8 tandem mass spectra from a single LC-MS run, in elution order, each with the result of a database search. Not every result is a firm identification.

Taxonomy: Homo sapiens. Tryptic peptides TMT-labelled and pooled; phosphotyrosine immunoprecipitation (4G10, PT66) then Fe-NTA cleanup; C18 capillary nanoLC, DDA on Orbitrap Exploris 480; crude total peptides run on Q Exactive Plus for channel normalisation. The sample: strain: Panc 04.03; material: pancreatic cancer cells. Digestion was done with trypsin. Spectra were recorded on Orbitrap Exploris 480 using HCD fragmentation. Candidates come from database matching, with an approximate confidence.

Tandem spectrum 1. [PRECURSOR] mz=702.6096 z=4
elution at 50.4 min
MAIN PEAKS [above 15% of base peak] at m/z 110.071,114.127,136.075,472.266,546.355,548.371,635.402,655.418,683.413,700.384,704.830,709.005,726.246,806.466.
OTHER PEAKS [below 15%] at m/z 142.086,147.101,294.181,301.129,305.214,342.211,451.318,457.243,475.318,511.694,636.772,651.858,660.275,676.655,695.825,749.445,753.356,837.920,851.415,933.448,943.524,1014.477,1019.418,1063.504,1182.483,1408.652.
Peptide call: (tmtpro)-GLAHPPSY(ph)SNPPVYHGNSPK(tmtpro)
Match probability: 99%
Formula: C112[13C]14H190N29[15N]4O37P | Calculated mass: 2806.4089 Da | Intensity explained: 87% | Protein's organism: Homo sapiens | Precursor neutral mass: 2806.409 Da | Order not shown by the fragments: G1-L2, P6-N10, P12-V13
Annotation: imm. H (110.071), imm. Y (136.075), int. PPV (294.181), int. YH (301.129), tag ion (305.214), b4^2+ (342.211), y1 (451.318), int. PPVY (457.243), y6^2+ (472.266), b2 (475.318), b3 (546.355), y2 (548.371), y3 (635.402), y9^2+ (651.858), a4 (655.418), y15^3+ (676.655), b4 (683.413), b10-18^2+ (695.825), y10^2+ (700.384), b10^2+ (704.830), y16^3+ (709.005), int. PPSY(ph)SN (726.246), y4 (749.445), b11^2+ (753.356), y5 (806.466), b13^2+ (851.415), y6 (943.524), y15^2+ (1014.477), b10 (1408.652)

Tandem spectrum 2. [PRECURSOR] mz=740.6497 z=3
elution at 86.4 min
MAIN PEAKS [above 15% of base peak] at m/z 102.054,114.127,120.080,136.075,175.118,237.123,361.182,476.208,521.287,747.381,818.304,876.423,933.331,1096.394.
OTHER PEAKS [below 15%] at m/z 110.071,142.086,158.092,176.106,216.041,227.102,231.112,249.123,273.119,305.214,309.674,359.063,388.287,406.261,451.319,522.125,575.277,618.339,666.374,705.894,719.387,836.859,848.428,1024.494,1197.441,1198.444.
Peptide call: (tmtpro)-TDPEEFTYDY(ph)VDADR
Match probability: 99%
Formula: C88[13C]7H136N19[15N]2O38P | Calculated mass: 2218.9268 Da | Intensity explained: 84% | Protein's organism: Homo sapiens | Precursor neutral mass: 2218.927 Da | Order not shown by the fragments: A13-D14
Annotation: imm. E (102.054), imm. F (120.080), imm. Y (136.075), y1-17 (158.092), y1 (175.118), imm. Y(ph) (216.041), int. PE (227.102), int. FT-18 (231.112), int. FT (249.123), y2-17 (273.119), tag ion (305.214), int. DY(ph) (359.063), y3 (361.182), b1 (406.261), y4 (476.208), b2 (521.287), int. YDY(ph) (522.125), y5 (575.277), b3 (618.339), a4 (719.387), b4 (747.381), y6 (818.304), a5 (848.428), b5 (876.423), y7 (933.331), y8 (1096.394), y9 (1197.441)

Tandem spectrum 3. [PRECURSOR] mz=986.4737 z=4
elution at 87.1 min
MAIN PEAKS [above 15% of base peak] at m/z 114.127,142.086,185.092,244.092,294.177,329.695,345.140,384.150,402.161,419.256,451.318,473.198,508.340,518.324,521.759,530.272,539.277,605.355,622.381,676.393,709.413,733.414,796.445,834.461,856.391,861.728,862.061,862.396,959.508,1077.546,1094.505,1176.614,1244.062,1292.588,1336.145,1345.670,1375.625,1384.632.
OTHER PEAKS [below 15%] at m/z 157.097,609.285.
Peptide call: (tmtpro)-NVSAGTQDVPSPPSDY(ph)VERVDSPMAYSSNGK(tmtpro)
Match probability: 55%
Close rivals: (tmtpro)-NVSAGTQDVPS(ph)PPSDYVERVDSPMAYSSNGK(tmtpro) (confidence 25%); (tmtpro)-NVSAGTQDVPSPPSDYVERVDS(ph)PMAYSSNGK(tmtpro) (confidence 10%); (tmtpro)-NVSAGTQDVPSPPS(ph)DYVERVDSPMAYSSNGK(tmtpro) (confidence 10%)
Protein's organism: Homo sapiens | Precursor neutral mass: 3941.866 Da
Annotation (top candidate): int. PS-28 (157.097), int. PS (185.092), int. QD (244.092), int. TQD (345.140), int. GTQD (402.161), b1 (419.256), y1 (451.318), y2 (508.340), b2 (518.324), b3 (605.355), y3 (622.381), b4 (676.393), y4 (709.413), b5 (733.414), y5 (796.445), b6 (834.461), y20^3+ (861.728), y6 (959.508), b8 (1077.546), b9 (1176.614), y10 (1345.670), y22-17^2+ (1375.625)

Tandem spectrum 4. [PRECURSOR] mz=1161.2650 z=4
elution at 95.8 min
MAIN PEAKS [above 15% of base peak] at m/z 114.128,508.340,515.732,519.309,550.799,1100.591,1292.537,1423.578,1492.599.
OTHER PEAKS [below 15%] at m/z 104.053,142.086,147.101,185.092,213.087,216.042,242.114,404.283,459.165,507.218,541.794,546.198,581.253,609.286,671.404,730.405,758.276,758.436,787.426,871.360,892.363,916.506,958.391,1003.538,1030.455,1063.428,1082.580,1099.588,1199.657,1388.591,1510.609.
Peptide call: (tmtpro)-VDPNGY(ph)MMMSPSGGC(cam)SPDIGGGPSSSSSSSNAVPSGTSYGK(tmtpro)
Match probability: 90%
Formula: C176[13C]14H300N47[15N]4O73PS4 | Calculated mass: 4641.0302 Da | Intensity explained: 77% | Precursor neutral mass: 4641.031 Da | Order not shown by the fragments: P3-N4, P11-A32, G36-T37, G40-K41
Annotation: imm. M (104.053), int. SP (185.092), int. DP (213.087), imm. Y(ph) (216.042), int. PSG (242.114), b1 (404.283), int. PSGGC(cam) (459.165), y2 (508.340), b2 (519.309), y8-18^2+ (541.794), int. PSGGC(cam)S (546.198), y8^2+ (550.799), y3 (671.404), b4 (730.405), y4 (758.436), b5 (787.426), y6 (916.506), y7 (1003.538), b6 (1030.455), y8-18 (1082.580), y8 (1100.591), y9 (1199.657), b8 (1292.537), b9 (1423.578), b10-18 (1492.599), b10 (1510.609)

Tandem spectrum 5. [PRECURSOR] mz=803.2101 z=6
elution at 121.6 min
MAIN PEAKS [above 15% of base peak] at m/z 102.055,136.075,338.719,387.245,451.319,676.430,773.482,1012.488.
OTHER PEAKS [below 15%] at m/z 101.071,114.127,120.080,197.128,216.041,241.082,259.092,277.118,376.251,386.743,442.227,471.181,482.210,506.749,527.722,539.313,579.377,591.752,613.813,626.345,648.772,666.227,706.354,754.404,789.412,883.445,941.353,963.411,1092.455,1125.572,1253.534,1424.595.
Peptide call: (tmtpro)-AYSQEEITQGFEETGDTLY(ph)APY(ph)STHFQLQNQPPQK(tmtpro)
Match probability: 45%
Close rivals: (tmtpro)-AYSQEEITQGFEETGDTLYAPY(ph)ST(ph)HFQLQNQPPQK(tmtpro) (confidence 5%); (tmtpro)-AYSQEEITQGFEETGDTLY(ph)APYST(ph)HFQLQNQPPQK(tmtpro) (confidence 5%)
Precursor neutral mass: 4813.217 Da
Annotation (top candidate): imm. Q (101.071), imm. E (102.055), imm. F (120.080), imm. Y (136.075), imm. Y(ph) (216.041), int. EE-18 (241.082), int. EE (259.092), int. FE (277.118), y3^2+ (338.719), b1 (376.251), y4^2+ (387.245), y1 (451.319), b2 (539.313), y2 (579.377), b3 (626.345), int. PY(ph)STH (666.227), y3 (676.430), b4 (754.404), y4 (773.482), b5 (883.445), b6 (1012.488), b7 (1125.572)

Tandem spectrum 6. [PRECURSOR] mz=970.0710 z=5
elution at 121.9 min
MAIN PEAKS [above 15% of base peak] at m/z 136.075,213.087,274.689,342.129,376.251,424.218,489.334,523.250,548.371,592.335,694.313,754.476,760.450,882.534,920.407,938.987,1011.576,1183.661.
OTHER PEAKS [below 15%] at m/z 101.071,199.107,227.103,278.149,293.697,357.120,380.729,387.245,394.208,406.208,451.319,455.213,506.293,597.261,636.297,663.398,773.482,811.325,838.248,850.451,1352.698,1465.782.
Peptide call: (tmtpro)-ALPPAQEPDEILYVNMDEGGGY(ph)PEPPGAAGGADPPTQPDPK(tmtpro)
Match probability: 90%
Formula: C199[13C]14H324N47[15N]4O73PS | Calculated mass: 4845.3018 Da | Intensity explained: 76% | Precursor neutral mass: 4845.319 Da | Order not shown by the fragments: P3-A5, P8-E10, L12-E24, P25-D33, P34-Q37
Annotation: imm. Q (101.071), imm. Y (136.075), int. PT (199.107), int. PD (213.087), int. EP (227.103), y2^2+ (274.689), int. EPD (342.129), b1 (376.251), y4^2+ (380.729), int. PPAQ (394.208), int. PPTQ (424.218), y1 (451.319), int. PDEI (455.213), b2 (489.334), int. PPAQE (523.250), y2 (548.371), y8^2+ (592.335), int. PPTQPD (636.297), y3 (663.398), b5 (754.476), y4 (760.450), b6 (882.534), y17^2+ (938.987), b7 (1011.576), y8 (1183.661), b10 (1352.698), b11 (1465.782)

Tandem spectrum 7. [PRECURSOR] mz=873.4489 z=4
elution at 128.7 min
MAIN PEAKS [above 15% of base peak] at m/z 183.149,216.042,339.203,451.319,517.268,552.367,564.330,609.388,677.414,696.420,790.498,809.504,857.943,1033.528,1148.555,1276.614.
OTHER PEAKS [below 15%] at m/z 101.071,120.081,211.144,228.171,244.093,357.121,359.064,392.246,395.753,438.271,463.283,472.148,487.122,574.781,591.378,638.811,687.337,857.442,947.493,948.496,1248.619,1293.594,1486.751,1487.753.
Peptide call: (tmtpro)-SATLLY(ph)DQPLQVFTGSSSSSDLISGTK(tmtpro)
Match probability: 99%
Formula: C138[13C]14H247N32[15N]4O54P | Calculated mass: 3489.7777 Da | Intensity explained: 86% | Protein's organism: Homo sapiens | Precursor neutral mass: 3489.766 Da | Order not shown by the fragments: P9-L10, Q11-L22
Annotation: imm. Q (101.071), imm. F (120.081), int. PL-28 (183.149), int. PL (211.144), imm. Y(ph) (216.042), int. DQ (244.093), int. QPL (339.203), int. LY(ph) (357.121), int. Y(ph)D (359.064), b1 (392.246), int. PLQV (438.271), y1 (451.319), b2 (463.283), int. LY(ph)D (472.148), int. Y(ph)DQ (487.122), y2 (552.367), b3 (564.330), y3-18 (591.378), y3 (609.388), b4 (677.414), y4 (696.420), b5 (790.498), y5 (809.504), b6 (1033.528), b7 (1148.555), a8 (1248.619), b8 (1276.614), b10 (1486.751), b10 13C (1487.753)

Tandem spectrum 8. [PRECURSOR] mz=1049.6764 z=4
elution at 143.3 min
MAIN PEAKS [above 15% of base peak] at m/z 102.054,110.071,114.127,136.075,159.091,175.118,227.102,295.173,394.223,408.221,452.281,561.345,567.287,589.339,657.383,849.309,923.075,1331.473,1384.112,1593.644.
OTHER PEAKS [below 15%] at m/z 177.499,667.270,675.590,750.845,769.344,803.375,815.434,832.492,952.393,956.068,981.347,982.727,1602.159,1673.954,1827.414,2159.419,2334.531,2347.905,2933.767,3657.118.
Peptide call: (tmtpro)-FHPEPYGLEDDQRSMGY(ph)DDLDY(ph)GMMSDYGTAR
Match probability: 30%
Close rivals: (tmtpro)-FHPEPY(ph)GLEDDQRSMGYDDLDY(ph)GMMSDYGTAR (confidence 15%); (tmtpro)-FHPEPYGLEDDQRS(ph)MGYDDLDY(ph)GMMSDYGTAR (confidence 15%)
Precursor neutral mass: 4194.676 Da
Annotation (top candidate): imm. E (102.054), imm. H (110.071), imm. Y (136.075), y1 (175.118), int. PE (227.102), b2^2+ (295.173), b4^2+ (408.221), b1 (452.281), a2 (561.345), y5 (567.287), b2 (589.339), y7 (769.344), b4 (815.434), y11 (1331.473)